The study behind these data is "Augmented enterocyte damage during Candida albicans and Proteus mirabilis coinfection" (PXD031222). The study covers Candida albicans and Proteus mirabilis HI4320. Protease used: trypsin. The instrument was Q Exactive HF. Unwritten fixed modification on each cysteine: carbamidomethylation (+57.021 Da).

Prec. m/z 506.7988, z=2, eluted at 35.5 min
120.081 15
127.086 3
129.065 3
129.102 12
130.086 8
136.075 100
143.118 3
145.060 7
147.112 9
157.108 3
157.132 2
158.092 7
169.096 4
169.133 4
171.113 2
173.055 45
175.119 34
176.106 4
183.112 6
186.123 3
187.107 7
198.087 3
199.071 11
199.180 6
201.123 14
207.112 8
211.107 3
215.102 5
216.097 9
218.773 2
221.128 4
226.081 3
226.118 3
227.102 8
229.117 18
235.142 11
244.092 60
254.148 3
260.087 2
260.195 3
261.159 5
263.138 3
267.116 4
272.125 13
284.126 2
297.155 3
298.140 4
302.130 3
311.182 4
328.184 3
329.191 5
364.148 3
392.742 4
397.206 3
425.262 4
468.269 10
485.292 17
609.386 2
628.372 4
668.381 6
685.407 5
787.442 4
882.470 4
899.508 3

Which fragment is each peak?
m/z 175.12: y1
m/z 485.29: y4
m/z 685.41: y6
m/z 392.74: y7++
m/z 899.51: y8
m/z 229.12: b2
m/z 328.18: b3
m/z 157.11: y1-H2O
m/z 158.09: y1-NH3
m/z 468.27: y4-NH3
m/z 668.38: y6-NH3
m/z 882.47: y8-NH3
m/z 211.11: b2-H2O
m/z 397.21: b4-H2O
m/z 201.12: a2
m/z 311.18: int(PGR)

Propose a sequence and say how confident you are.
IDVSLPGRR (0.99)

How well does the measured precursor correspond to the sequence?
The computed m/z is 506.7985; the error is therefore +0.5 ppm.

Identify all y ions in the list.
y1, y4, y6, y7 and y8.